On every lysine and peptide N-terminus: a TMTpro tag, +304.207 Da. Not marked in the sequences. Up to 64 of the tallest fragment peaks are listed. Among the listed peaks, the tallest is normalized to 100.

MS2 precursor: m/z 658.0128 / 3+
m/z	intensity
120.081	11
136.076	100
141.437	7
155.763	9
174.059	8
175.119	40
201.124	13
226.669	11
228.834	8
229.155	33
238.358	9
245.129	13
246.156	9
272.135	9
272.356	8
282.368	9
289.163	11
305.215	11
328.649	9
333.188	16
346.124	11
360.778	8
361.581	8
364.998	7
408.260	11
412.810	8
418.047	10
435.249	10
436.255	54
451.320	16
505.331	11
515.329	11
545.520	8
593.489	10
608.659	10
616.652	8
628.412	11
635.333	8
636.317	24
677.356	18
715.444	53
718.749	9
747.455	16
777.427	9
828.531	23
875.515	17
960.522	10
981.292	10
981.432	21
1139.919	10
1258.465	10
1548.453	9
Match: MPCTEDYLSLILNR - 99%
Modifications: only the fixed ones | Chemical formula: C80[13C]7H143N19[15N]2O26S2 | Calculated mass: 1971.0130 Da | Share of listed intensity explained: 50% | Bonds covered: 9 of 13 | Protein match: Albumin (ALB, P02769) | Observed mass: 1971.017 Da
Assignments:
ion	m/z
imm. Y	136.076
y1	175.119
internal LS	201.124
y2-NH3	272.135
y2	289.163
intact tag	305.215
internal TED	346.124
a1	408.260
b1	436.255
y4	515.329
y5	628.412
b3	636.317
y6	715.444
y7	828.531
b6	981.432

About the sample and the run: Derived from Homo sapiens. Conditions of this sample: strain: LNCaP; material: nuclear lysate. The sample was digested using trypsin. Data were collected with HCD fragmentation on Orbitrap Exploris 480.